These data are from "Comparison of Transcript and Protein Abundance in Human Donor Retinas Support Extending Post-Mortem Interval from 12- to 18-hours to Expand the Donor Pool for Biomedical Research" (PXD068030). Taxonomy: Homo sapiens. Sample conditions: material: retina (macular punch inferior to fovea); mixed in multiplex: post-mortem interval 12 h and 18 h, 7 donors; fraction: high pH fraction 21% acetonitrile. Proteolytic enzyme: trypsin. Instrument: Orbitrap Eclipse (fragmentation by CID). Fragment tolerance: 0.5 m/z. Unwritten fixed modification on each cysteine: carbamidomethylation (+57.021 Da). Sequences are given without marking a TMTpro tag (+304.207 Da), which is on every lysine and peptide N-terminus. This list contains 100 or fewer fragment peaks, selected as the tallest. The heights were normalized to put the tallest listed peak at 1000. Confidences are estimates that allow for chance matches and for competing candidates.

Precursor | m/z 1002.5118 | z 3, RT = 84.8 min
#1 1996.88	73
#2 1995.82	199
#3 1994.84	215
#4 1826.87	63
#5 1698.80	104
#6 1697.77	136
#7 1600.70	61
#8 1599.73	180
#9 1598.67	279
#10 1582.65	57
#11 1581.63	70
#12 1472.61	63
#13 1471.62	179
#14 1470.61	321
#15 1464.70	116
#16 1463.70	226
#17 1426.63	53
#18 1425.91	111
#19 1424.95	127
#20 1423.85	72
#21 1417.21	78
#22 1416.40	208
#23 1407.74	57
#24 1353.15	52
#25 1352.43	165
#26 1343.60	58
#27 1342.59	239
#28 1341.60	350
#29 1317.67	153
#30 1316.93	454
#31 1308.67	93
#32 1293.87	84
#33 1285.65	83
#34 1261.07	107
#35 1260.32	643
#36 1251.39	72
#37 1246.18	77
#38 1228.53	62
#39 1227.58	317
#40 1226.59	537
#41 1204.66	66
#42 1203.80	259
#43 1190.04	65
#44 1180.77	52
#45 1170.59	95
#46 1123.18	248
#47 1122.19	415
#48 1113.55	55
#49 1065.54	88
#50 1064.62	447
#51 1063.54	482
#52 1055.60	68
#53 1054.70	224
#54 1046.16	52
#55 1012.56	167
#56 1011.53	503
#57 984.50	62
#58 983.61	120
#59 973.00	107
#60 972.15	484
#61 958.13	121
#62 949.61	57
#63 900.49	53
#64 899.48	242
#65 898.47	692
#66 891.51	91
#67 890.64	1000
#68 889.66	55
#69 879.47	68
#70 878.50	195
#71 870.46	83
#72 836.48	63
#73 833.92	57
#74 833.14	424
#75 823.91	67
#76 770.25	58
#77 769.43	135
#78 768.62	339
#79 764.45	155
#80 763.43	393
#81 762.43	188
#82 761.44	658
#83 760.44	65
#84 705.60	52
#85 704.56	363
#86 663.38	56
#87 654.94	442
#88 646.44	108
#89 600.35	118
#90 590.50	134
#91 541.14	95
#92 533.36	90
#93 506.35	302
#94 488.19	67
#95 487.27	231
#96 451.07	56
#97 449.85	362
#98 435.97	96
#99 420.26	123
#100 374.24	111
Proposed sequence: DILDHLPAEVQEDYGQDYILAQR
P(correct): 99%
Modifications: only the fixed ones
Formula: C127[13C]7H206N32[15N]2O44
Theoretical neutral mass: 3004.5103 Da
Matched intensity: 78%
Backbone bonds with an ion: 21 of 22
Source protein: 17-beta-hydroxysteroid dehydrogenase type 2 (HSD17B2, P37059)
Protein's organism: Homo sapiens
Neutral mass: 3004.514 Da
Order taken from the database: G15-Q16
Assigned peaks: 374.24 -> y3 | 487.27 -> y4 | 600.35 -> y5 | 763.43 -> y6 | 878.50 -> y7 | 1063.54 -> y9 | 1226.59 -> y10 | 1341.60 -> y11 | 1470.61 -> y12 | 1598.67 -> y13 | 1697.77 -> y14 | 1826.87 -> y15 | 949.61 -> y16²⁺ | 1994.84 -> y17 | 1054.70 -> y18²⁺ | 1180.77 -> y20²⁺ | 1293.87 -> y22²⁺ | 420.26 -> b1 | 533.36 -> b2 | 646.44 -> b3 | 761.44 -> b4 | 898.47 -> b5 | 449.85 -> b5²⁺ | 1011.53 -> b6 | 506.35 -> b6²⁺ | 590.50 -> b8²⁺ | 1308.67 -> b9 | 654.94 -> b9²⁺ | 1407.74 -> b10 | 704.56 -> b10²⁺ | 768.62 -> b11²⁺ | 833.14 -> b12²⁺ | 890.64 -> b13²⁺ | 972.15 -> b14²⁺ | 1122.19 -> b17²⁺ | 1203.80 -> b18²⁺ | 1260.32 -> b19²⁺ | 1316.93 -> b20²⁺ | 1352.43 -> b21²⁺ | 1416.40 -> b22²⁺ | 1581.63 -> y13-NH3 | 823.91 -> b12-H2O²⁺ | 870.46 -> a5 | 488.19 -> y4 M+1 | 762.43 -> b4 M+1 | 764.45 -> y6 M+1 | 879.47 -> y7 M+1 | 899.48 -> b5 M+1 | 1012.56 -> b6 M+1 | 1227.58 -> y10 M+1 | 1342.59 -> y11 M+1 | 1471.62 -> y12 M+1 | 1582.65 -> y13-NH3 M+1 | 1599.73 -> y13 M+1 | 1698.80 -> y14 M+1 | 1995.82 -> y17 M+1